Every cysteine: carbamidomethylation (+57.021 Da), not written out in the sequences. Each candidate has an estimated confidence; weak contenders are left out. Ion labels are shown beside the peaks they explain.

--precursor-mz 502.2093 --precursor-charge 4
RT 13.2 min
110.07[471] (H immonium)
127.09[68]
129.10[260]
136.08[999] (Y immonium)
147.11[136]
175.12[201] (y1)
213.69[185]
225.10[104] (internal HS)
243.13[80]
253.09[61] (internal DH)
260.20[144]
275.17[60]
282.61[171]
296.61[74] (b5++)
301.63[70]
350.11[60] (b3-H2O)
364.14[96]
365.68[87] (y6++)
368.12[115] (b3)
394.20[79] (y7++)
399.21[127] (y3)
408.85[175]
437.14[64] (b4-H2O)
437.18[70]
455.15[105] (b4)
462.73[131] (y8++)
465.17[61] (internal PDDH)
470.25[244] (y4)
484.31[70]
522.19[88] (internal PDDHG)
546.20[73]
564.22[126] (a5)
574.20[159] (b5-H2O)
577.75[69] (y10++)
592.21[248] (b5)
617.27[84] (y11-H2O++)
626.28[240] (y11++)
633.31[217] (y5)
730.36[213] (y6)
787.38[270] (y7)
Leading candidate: DDHSHYPDDHGPYASHR
ID confidence: very strong, 99%
Modifications: none; Calculated mass: 2004.8099 Da; Cleavages seen: 12 of 16; Neutral mass: 2004.808 Da

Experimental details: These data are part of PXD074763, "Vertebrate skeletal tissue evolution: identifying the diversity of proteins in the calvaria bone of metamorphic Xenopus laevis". In terms of species, the sample is from Xenopus laevis. Recorded for this sample: material: calvaria bone (frontoparietal); time: stage NF60 (metamorphic tadpole). The digestion used trypsin. The fragmentation method was HCD, and the measurements were made on Q Exactive HF-X.